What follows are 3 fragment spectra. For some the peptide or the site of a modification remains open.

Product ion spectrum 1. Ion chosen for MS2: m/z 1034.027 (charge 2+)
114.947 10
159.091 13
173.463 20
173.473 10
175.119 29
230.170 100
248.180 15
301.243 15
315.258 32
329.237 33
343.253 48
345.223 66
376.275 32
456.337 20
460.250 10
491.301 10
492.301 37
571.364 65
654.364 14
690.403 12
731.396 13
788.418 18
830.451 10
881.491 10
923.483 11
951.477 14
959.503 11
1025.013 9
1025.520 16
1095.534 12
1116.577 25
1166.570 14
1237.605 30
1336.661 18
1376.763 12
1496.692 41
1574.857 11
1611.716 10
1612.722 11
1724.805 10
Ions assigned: 159.091 [immonium W], 175.119 [y1], 230.170 [intact tag], 315.258 [a1], 343.253 [b1], 345.223 [y3], 456.337 [b2], 460.250 [y4], 571.364 [b3], 731.396 [b4], 788.418 [b5], 830.451 [y7], 923.483 [a6], 951.477 [b6], 1025.520 [prec-NH3++], 1095.534 [b8], 1116.577 [y11], 1166.570 [b9], 1237.605 [b10], 1336.661 [y13], 1496.692 [y14], 1611.716 [y15], 1612.722 [y15 iso1], 1724.805 [y16]
Putative IDs:
* [+229.1629]-ILDC[+57.0215]GYGSAAWAIDVAR (0.99)
Probably mixed in: [+229.1629]-VYPTPGDLINIYDK[+229.1629] (2+, m/z 1033.58): 376.275 [y1], 491.301 [y2], 492.301 [b2], 654.364 [y3], 690.403 [b4], 881.491 [y5], 959.503 [b7], 1376.763 [y10], 1574.857 [y12]

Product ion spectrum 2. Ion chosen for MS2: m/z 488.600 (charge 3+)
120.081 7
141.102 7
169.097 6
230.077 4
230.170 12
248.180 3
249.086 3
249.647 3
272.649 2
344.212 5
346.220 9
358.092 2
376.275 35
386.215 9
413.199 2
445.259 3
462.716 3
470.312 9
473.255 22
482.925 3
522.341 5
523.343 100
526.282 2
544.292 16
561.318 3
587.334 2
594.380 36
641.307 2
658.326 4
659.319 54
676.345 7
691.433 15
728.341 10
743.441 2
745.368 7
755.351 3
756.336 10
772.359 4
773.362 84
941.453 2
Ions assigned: 120.081 [immonium F], 141.102 [internal PA-CO], 169.097 [internal PA], 230.077 [internal DN], 230.170 [intact tag], 344.212 [b1], 346.220 [y4++], 376.275 [y1], 445.259 [a2], 473.255 [b2], 482.925 [prec-NH3+++], 523.343 [y2], 526.282 [b3-H2O], 544.292 [b3], 594.380 [y3], 641.307 [b4-H2O], 659.319 [b4], 691.433 [y4], 745.368 [a5], 755.351 [b5-H2O], 756.336 [b5-NH3], 773.362 [b5], 941.453 [b7]
Putative IDs:
* [+229.1629]-NEADNPAFK[+229.1629] (0.99)

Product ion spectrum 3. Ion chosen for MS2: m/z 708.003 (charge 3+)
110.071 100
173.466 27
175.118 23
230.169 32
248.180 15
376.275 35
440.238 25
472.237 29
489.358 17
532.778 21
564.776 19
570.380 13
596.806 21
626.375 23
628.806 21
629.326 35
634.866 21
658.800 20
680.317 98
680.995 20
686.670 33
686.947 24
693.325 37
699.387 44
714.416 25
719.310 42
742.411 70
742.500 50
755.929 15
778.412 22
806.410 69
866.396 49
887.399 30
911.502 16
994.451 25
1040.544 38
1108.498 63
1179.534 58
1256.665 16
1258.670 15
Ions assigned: 110.071 [immonium H], 175.118 [y1], 230.169 [intact tag], 472.237 [b7++], 564.776 [b9++], 628.806 [b10++], 629.326 [b5-CH4SO], 658.800 [y10++], 680.317 [y5], 686.670 [prec-CH4SO+++], 693.325 [b5], 742.411 [b6-CH4SO], 778.412 [a6], 806.410 [b6], 866.396 [y6], 994.451 [y7], 1108.498 [y8], 1179.534 [y9]
Putative IDs:
* [+229.1629]-M[+15.9949]MAGGIHANQWPNYMR (0.65)
* [+229.1629]-MM[+15.9949]AGGIHANQWPNYMR (0.35)

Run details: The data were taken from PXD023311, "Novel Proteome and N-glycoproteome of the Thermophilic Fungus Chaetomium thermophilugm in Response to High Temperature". This sample is of Thermochaetoides thermophila origin. enzyme=trypsin. Instrument: Q Exactive Plus (fragmentation by HCD).